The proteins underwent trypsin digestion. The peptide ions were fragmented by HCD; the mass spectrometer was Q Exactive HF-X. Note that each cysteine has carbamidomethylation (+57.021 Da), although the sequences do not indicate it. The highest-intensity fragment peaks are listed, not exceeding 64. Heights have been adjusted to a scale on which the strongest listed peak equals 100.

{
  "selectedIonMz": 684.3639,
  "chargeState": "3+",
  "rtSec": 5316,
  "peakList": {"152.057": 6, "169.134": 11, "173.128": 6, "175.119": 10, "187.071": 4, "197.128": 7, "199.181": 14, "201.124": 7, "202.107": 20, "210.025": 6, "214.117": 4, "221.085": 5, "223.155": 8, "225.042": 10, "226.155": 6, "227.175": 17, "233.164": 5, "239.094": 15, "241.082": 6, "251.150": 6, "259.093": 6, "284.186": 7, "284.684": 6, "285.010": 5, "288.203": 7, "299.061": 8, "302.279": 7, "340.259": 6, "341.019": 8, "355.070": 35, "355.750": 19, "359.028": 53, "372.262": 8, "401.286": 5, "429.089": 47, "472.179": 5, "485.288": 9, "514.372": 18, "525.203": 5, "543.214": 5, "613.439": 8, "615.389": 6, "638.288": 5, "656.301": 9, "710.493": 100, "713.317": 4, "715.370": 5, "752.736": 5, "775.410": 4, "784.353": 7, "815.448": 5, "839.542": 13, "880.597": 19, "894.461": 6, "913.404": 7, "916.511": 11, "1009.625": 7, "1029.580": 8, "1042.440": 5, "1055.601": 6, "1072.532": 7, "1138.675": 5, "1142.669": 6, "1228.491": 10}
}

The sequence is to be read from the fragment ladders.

The precursor ion at m/z 684.3639 carries charge 3+, so its neutral mass is 2050.070 Da.

y-ion ladder, read starting at the C-terminus, from H2O plus a proton (19.018):
y1 175.119: +156.101 = R
y2 288.203: +113.084 = L/I
y3 401.286: +113.083 = L/I
y4 514.372: +113.086 = L/I
y5 613.439: +99.067 = V
y6 710.493: +97.054 = P
y8 880.597: +170.104 = a gap, perhaps A + V, or G + L/I
y9 1009.625: +129.028 = E
y10 1138.675: +129.050 = E
Delta (MH+ - last y): 912.40 = a stretch of undetermined residues

We read the b series from the N-terminus, starting from a proton (1.007):
b? 472.179: +471.172 = a stretch of undetermined residues
b? 543.214: +71.035 = A
b? 656.301: +113.087 = L/I
b? 713.317: +57.016 = G
b? 784.353: +71.036 = A
b? 913.404: +129.051 = E
b? 1042.440: +129.036 = E
b? 1228.491: +186.051 = a gap, perhaps A + D, or E + G

Given the precursor mass, the b ion at 1228.491 and the y ion at 880.597 break bonds that are 57.00 apart: G
Given the precursor mass, the b ion at 1228.491 and the y ion at 710.493 break bonds that are 113.10 apart: L/I

Partial sequence: [471.172 Da]ALGAEEEGLPVLLLR. Any L could be I.

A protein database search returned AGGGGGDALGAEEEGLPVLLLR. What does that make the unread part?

471.172: AGGGGGD, 471.171 by calculation
Whole peptide: calculated 2050.069 Da, measured 2050.070.

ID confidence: 99%
Ion assignments:
m/z 175.119: y1
m/z 288.203: y2
m/z 401.286: y3
m/z 514.372: y4
m/z 613.439: y5
m/z 710.493: y6
m/z 355.750: y6^2+
m/z 880.597: y8
m/z 1009.625: y9
m/z 1138.675: y10
m/z 472.179: b7
m/z 543.214: b8
m/z 656.301: b9
m/z 713.317: b10
m/z 784.353: b11
m/z 913.404: b12
m/z 1042.440: b13
m/z 1228.491: b15
m/z 525.203: b8-H2O
m/z 638.288: b9-H2O
m/z 340.259: internal LLL